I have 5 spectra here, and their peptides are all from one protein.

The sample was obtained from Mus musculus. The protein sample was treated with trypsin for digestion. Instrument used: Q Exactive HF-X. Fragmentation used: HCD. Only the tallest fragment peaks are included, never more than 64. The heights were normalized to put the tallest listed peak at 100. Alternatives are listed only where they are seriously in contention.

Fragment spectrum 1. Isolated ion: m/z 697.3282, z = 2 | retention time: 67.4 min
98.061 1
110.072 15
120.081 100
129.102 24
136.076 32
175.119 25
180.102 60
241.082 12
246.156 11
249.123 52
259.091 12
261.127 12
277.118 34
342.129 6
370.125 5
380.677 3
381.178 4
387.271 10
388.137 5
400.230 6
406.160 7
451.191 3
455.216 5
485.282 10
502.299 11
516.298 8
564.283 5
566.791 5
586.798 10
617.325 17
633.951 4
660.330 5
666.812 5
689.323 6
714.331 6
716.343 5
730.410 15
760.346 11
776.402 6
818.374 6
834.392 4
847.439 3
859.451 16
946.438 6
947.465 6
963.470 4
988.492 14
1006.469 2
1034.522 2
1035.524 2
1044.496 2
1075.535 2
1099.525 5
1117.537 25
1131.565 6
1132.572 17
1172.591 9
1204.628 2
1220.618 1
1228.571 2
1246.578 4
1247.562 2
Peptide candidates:
* FEEEELDDVLR, 0.99
Identified fragments:
98.061 1 unassigned
110.072 15 unassigned
120.081 100 imm. F
129.102 24 unassigned
136.076 32 unassigned
175.119 25 y1
180.102 60 unassigned
241.082 12 internal EE-H2O
246.156 11 unassigned
249.123 52 a2
259.091 12 internal EE
261.127 12 unassigned
277.118 34 b2
342.129 6 unassigned
370.125 5 internal EEE-H2O
380.677 3 unassigned
381.178 4 unassigned
387.271 10 y3
388.137 5 internal EEE
400.230 6 unassigned
406.160 7 b3
451.191 3 unassigned
455.216 5 unassigned
485.282 10 unassigned
502.299 11 y4
516.298 8 unassigned
564.283 5 unassigned
566.791 5 unassigned
586.798 10 unassigned
617.325 17 y5
633.951 4 unassigned
660.330 5 unassigned
666.812 5 unassigned
689.323 6 unassigned
714.331 6 unassigned
716.343 5 unassigned
730.410 15 y6
760.346 11 unassigned
776.402 6 unassigned
818.374 6 unassigned
834.392 4 unassigned
847.439 3 unassigned
859.451 16 y7
946.438 6 unassigned
947.465 6 unassigned
963.470 4 unassigned
988.492 14 y8
1006.469 2 unassigned
1034.522 2 unassigned
1035.524 2 unassigned
1044.496 2 unassigned
1075.535 2 unassigned
1099.525 5 y9-H2O
1117.537 25 y9
1131.565 6 unassigned
1132.572 17 unassigned
1172.591 9 unassigned
1204.628 2 unassigned
1220.618 1 unassigned
1228.571 2 y10-H2O
1246.578 4 y10
1247.562 2 unassigned

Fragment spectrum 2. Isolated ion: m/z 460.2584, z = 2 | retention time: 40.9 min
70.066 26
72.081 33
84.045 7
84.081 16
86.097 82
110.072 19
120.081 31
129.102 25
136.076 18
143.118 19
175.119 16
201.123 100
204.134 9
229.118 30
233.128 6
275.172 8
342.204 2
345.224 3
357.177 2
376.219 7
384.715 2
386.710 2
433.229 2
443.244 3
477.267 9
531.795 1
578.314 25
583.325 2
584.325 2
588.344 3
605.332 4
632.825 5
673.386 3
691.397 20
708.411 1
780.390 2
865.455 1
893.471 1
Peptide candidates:
* DLLTTTAGK, 0.99
Identified fragments:
70.066 26 unassigned
72.081 33 unassigned
84.045 7 unassigned
84.081 16 imm. K-NH3
86.097 82 imm. L/I
110.072 19 unassigned
120.081 31 unassigned
129.102 25 y1-H2O
136.076 18 unassigned
143.118 19 unassigned
175.119 16 unassigned
201.123 100 a2
204.134 9 y2
229.118 30 b2
233.128 6 unassigned
275.172 8 y3
342.204 2 b3
345.224 3 unassigned
357.177 2 unassigned
376.219 7 y4
384.715 2 unassigned
386.710 2 unassigned
433.229 2 unassigned
443.244 3 unassigned
477.267 9 y5
531.795 1 unassigned
578.314 25 y6
583.325 2 unassigned
584.325 2 unassigned
588.344 3 unassigned
605.332 4 unassigned
632.825 5 unassigned
673.386 3 y7-H2O
691.397 20 y7
708.411 1 unassigned
780.390 2 unassigned
865.455 1 unassigned
893.471 1 unassigned

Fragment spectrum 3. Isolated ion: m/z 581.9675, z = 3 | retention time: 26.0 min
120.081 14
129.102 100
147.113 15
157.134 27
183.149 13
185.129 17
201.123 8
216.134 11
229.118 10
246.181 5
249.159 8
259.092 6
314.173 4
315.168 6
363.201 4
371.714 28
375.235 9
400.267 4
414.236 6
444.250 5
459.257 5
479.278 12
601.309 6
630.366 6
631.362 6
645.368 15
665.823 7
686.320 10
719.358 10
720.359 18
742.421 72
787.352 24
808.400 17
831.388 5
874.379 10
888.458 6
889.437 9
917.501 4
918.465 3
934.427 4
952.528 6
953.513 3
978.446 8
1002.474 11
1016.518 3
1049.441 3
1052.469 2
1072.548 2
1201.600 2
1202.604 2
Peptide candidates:
* KGEVEEDSKPNGVLSR, 0.99
Identified fragments:
120.081 14 unassigned
129.102 100 unassigned
147.113 15 unassigned
157.134 27 unassigned
183.149 13 unassigned
185.129 17 unassigned
201.123 8 unassigned
216.134 11 unassigned
229.118 10 unassigned
246.181 5 unassigned
249.159 8 unassigned
259.092 6 unassigned
314.173 4 unassigned
315.168 6 b3
363.201 4 y7-NH3 2+
371.714 28 y7 2+
375.235 9 y3
400.267 4 unassigned
414.236 6 b4
444.250 5 unassigned
459.257 5 unassigned
479.278 12 y9 2+
601.309 6 y11 2+
630.366 6 unassigned
631.362 6 unassigned
645.368 15 y6
665.823 7 unassigned
686.320 10 unassigned
719.358 10 unassigned
720.359 18 unassigned
742.421 72 y7
787.352 24 b7
808.400 17 y15 2+
831.388 5 unassigned
874.379 10 b8
888.458 6 unassigned
889.437 9 unassigned
917.501 4 unassigned
918.465 3 unassigned
934.427 4 unassigned
952.528 6 unassigned
953.513 3 unassigned
978.446 8 unassigned
1002.474 11 b9
1016.518 3 unassigned
1049.441 3 unassigned
1052.469 2 unassigned
1072.548 2 unassigned
1201.600 2 unassigned
1202.604 2 unassigned

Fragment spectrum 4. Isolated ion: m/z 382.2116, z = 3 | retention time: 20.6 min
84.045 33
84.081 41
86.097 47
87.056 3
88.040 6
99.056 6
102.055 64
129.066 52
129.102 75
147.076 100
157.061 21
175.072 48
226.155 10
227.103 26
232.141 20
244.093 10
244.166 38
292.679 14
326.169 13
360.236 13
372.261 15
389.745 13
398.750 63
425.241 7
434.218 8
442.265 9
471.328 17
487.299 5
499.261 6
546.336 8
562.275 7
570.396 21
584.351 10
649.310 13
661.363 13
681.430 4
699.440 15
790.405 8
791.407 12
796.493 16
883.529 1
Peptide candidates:
* SSSSPEVVKPK, 0.99
Identified fragments:
84.045 33 imm. E-H2O
84.081 41 imm. K-NH3
86.097 47 unassigned
87.056 3 unassigned
88.040 6 unassigned
99.056 6 unassigned
102.055 64 imm. E
129.066 52 unassigned
129.102 75 y1-H2O
147.076 100 a2
157.061 21 b2-H2O
175.072 48 b2
226.155 10 y2-H2O
227.103 26 internal PE
232.141 20 unassigned
244.093 10 b3-H2O
244.166 38 y2
292.679 14 unassigned
326.169 13 internal PEV
360.236 13 unassigned
372.261 15 y3
389.745 13 y7-H2O 2+
398.750 63 y7 2+
425.241 7 internal PEVV
434.218 8 unassigned
442.265 9 y8 2+
471.328 17 y4
487.299 5 unassigned
499.261 6 unassigned
546.336 8 unassigned
562.275 7 unassigned
570.396 21 y5
584.351 10 unassigned
649.310 13 unassigned
661.363 13 unassigned
681.430 4 y6-H2O
699.440 15 y6
790.405 8 unassigned
791.407 12 unassigned
796.493 16 y7
883.529 1 y8

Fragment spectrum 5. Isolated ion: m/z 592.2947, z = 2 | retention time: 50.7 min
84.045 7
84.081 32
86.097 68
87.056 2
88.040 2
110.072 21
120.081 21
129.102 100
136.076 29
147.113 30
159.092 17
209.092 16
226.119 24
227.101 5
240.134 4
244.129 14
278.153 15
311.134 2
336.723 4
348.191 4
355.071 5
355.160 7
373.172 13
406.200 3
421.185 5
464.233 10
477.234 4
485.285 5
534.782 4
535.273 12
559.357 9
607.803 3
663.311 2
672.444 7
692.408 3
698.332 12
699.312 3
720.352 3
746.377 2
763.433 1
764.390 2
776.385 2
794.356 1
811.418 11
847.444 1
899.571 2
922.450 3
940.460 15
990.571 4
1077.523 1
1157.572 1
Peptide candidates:
* DKELYAWMK, 0.99
Identified fragments:
84.045 7 imm. E-H2O
84.081 32 imm. K-NH3
86.097 68 imm. L/I
87.056 2 unassigned
88.040 2 a1
110.072 21 unassigned
120.081 21 unassigned
129.102 100 y1-H2O
136.076 29 imm. Y
147.113 30 y1
159.092 17 imm. W
209.092 16 unassigned
226.119 24 b2-H2O
227.101 5 b2-NH3
240.134 4 unassigned
244.129 14 b2
278.153 15 y2
311.134 2 unassigned
336.723 4 unassigned
348.191 4 internal LYA
355.071 5 unassigned
355.160 7 b3-H2O
373.172 13 b3
406.200 3 internal ELY
421.185 5 internal YAW
464.233 10 y3
477.234 4 internal ELYA
485.285 5 unassigned
534.782 4 y8 2+
535.273 12 y4
559.357 9 unassigned
607.803 3 unassigned
663.311 2 unassigned
672.444 7 unassigned
692.408 3 unassigned
698.332 12 y5
699.312 3 unassigned
720.352 3 b6
746.377 2 unassigned
763.433 1 unassigned
764.390 2 unassigned
776.385 2 unassigned
794.356 1 unassigned
811.418 11 y6
847.444 1 unassigned
899.571 2 unassigned
922.450 3 y7-H2O
940.460 15 y7
990.571 4 unassigned
1077.523 1 unassigned
1157.572 1 unassigned

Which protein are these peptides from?
Probable JmjC domain-containing histone demethylation protein 2C (Jmjd1c, Q69ZK6).